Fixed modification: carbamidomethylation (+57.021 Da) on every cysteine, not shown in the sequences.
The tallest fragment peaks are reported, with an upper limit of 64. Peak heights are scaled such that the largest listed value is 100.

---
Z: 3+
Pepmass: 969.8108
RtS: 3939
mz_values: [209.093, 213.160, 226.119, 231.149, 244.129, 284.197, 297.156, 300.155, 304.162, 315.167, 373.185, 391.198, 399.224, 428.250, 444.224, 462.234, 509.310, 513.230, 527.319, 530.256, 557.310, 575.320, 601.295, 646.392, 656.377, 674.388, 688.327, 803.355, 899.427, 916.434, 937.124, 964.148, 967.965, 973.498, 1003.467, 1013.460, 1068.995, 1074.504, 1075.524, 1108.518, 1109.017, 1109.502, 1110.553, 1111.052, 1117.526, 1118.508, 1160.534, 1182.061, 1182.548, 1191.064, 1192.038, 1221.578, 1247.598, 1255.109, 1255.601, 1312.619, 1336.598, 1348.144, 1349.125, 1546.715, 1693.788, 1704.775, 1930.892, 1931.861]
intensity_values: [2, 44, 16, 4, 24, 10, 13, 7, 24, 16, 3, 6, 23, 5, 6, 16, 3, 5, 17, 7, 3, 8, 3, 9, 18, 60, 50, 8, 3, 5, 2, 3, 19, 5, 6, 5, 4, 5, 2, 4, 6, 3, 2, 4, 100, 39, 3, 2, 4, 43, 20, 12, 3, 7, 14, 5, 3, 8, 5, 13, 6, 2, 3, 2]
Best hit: VLADKFPSDTNVQRDFASIDSAPEER (0.99)
Modified residues: none
Molecular formula: C125H195N35O45
Calculated monoisotopic mass: 2906.4046 Da
Cleavages seen: 17 of 25
What each peak is:
mz,ion
213.16,b(2)
244.13,internal-DK
284.20,b(3)
300.16,internal-LAD
304.16,y(2)
315.17,internal-ADK
391.20,internal-DKF
399.22,b(4)
428.25,internal-LADK
462.23,internal-ADKF
509.31,b(5)-H2O
513.23,y(4)-NH3
527.32,b(5)
530.26,y(4)
601.30,y(5)
646.39,a(6)
656.38,b(6)-H2O
674.39,b(6)
688.33,y(6)
803.36,y(7)
916.43,y(8)
967.97,y(17)²⁺
973.50,b(9)
1003.47,y(9)
1069.00,y(19)²⁺
1074.50,y(10)
1108.52,y(20)-H2O²⁺
1109.02,y(20)-NH3²⁺
1110.55,b(20)²⁺
1111.05,b(20)²⁺ M+1
1117.53,y(20)²⁺
1182.06,y(21)-H2O²⁺
1182.55,y(21)-NH3²⁺
1191.06,y(21)²⁺
1221.58,y(11)
1255.11,y(22)²⁺
1255.60,y(22)²⁺ M+1
1312.62,y(23)²⁺
1336.60,y(12)
1348.14,y(24)²⁺

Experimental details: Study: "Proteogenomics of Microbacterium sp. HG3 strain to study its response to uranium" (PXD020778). Sample source (organism): Microbacterium sp. Proteins were digested with trypsin. The instrument in this experiment was Q Exactive HF.